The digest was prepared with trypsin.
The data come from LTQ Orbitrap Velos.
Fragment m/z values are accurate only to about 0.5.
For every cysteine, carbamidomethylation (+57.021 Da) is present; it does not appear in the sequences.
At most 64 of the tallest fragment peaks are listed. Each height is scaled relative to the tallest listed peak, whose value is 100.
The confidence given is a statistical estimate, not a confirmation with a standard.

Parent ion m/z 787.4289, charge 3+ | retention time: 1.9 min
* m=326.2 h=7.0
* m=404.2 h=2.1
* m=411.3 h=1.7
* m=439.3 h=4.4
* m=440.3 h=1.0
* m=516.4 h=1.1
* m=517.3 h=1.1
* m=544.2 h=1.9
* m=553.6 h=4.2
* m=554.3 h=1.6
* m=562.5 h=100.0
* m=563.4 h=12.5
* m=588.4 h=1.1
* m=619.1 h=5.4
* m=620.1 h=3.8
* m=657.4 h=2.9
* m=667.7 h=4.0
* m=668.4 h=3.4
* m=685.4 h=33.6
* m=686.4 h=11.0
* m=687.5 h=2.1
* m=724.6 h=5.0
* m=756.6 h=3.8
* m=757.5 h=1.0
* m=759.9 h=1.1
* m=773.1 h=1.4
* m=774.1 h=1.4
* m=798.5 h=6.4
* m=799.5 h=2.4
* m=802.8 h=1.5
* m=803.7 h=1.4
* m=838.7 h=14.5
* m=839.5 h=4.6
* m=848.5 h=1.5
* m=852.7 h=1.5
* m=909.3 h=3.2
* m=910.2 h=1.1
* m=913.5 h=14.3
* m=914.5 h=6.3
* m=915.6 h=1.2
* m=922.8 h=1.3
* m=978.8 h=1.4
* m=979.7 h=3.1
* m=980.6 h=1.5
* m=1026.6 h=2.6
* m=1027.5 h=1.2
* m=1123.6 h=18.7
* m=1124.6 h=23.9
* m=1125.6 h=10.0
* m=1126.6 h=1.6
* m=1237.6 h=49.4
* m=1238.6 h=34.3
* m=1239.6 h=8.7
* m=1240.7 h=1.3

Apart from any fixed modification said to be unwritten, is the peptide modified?
Yes. Modification entry: cyclisation to pyroglutamate on the N-terminus.

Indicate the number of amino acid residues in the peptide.
Peptide length = 22 residues.

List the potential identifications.
(-17.03)-QLVGYLVSHSGLPLDLPALQEK
Match confidence: almost certain

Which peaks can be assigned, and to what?
404.2 y3, 685.4 y6, 798.5 y7, 913.5 y8, 1026.6 y9, 1123.6 y10, 562.5 y10^2, 909.3 y17^2, 657.4 b6, 756.6 b7, 1124.6 b11, 1237.6 b12, 667.7 b13^2, 724.6 b14^2, 838.7 b16^2, 686.4 y6 iso1, 757.5 b7 iso1, 799.5 y7 iso1, 914.5 y8 iso1, 1027.5 y9 iso1, 1125.6 b11 iso1, 1238.6 b12 iso1

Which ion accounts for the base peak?
The signal at m/z 562.5 corresponds to y10^2, namely the last 10 residues (PLDLPALQEK), charge 2+.